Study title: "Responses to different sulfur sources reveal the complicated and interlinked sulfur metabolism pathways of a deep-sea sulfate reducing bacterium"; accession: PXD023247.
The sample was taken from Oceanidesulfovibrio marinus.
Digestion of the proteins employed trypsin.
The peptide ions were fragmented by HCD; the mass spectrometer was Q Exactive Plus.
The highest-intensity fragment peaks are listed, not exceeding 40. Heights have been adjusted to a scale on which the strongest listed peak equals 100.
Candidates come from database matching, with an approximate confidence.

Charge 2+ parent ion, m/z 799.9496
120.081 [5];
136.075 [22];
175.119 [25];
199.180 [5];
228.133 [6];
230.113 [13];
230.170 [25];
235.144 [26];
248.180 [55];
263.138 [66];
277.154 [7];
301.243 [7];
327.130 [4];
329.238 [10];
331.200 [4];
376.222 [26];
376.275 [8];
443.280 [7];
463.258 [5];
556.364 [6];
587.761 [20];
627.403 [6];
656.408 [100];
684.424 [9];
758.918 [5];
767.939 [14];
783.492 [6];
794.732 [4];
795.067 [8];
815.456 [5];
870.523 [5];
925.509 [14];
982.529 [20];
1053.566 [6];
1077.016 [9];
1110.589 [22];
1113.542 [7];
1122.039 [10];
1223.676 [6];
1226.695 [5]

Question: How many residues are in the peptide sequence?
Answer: Residues: 16.

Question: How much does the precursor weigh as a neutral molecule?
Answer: 1597.885 Da; that is (m/z − 1.00728) times 2.

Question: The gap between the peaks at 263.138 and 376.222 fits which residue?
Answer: Between the peaks lies a gap of 113.084, matching leucine or isoleucine (L/I), for which the residue mass is 113.084.

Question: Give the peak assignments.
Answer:
175.119	y1 +R
656.408	y6
925.509	y9 +PGD
463.258	y9++
982.529	y10 +G
1053.566	y11 +A
1110.589	y12 +G
1223.676	y13 +L
263.138	b2 +VY
376.222	b3 +L
235.144	a2
277.154	YL internal
327.130	GPGD internal
136.075	Y immonium

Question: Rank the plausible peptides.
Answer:
#1 VYLLGAGPGDPGLLTR (very high)

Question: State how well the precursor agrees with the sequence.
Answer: The deviation from the calculated m/z of 799.9487 is +1.2 ppm.

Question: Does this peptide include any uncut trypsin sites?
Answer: No.